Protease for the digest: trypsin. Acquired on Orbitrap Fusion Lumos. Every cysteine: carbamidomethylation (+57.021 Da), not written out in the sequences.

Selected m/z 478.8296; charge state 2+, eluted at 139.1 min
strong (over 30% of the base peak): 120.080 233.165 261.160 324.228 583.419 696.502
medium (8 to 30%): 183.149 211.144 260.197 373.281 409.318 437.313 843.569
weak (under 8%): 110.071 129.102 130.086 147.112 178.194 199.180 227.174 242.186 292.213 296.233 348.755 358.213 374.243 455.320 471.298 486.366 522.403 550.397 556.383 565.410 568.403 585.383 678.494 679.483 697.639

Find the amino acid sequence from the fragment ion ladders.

The precursor at m/z 478.8296, charge 2+, has a neutral mass of 955.645 Da.

Start at 19.018 (water plus a proton) and follow the y series from the C-terminus:
y1 147.112: +128.094 = K
y2 260.197: +113.085 = L/I
y3 373.281: +113.084 = L/I
y4 486.366: +113.085 = L/I
y5 583.419: +97.053 = P
y6 696.502: +113.083 = L/I
y7 843.569: +147.067 = F
Gap between the last y ion and the whole peptide (MH+): 113.08 = L/I

From the N-terminus, the b series, with one proton (1.007) as its origin:
b2 261.160: +260.153 = tentatively F + L/I, order unknown
b3 374.243: +113.083 = L/I
b4 471.298: +97.055 = P

The assignment is LFLPLILK, and calculation gives its mass as 955.647 Da. Caveat: nothing in these steps tells L from I.

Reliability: 0.99
Assigned peaks: 120.080 is imm F, 129.102 is y1-18, 130.086 is y1-17, 147.112 is y1, 183.149 is internal LP-28, 199.180 is internal LI-28, 211.144 is internal LP, 227.174 is internal LI, 233.165 is a2, 242.186 is y2-18, 260.197 is y2, 261.160 is b2, 292.213 is y5^2+, 324.228 is internal LPL, 348.755 is y6^2+, 358.213 is internal FLP, 373.281 is y3, 374.243 is b3, 437.313 is internal LPLI, 471.298 is b4, 486.366 is y4, 583.419 is y5, 696.502 is y6, 843.569 is y7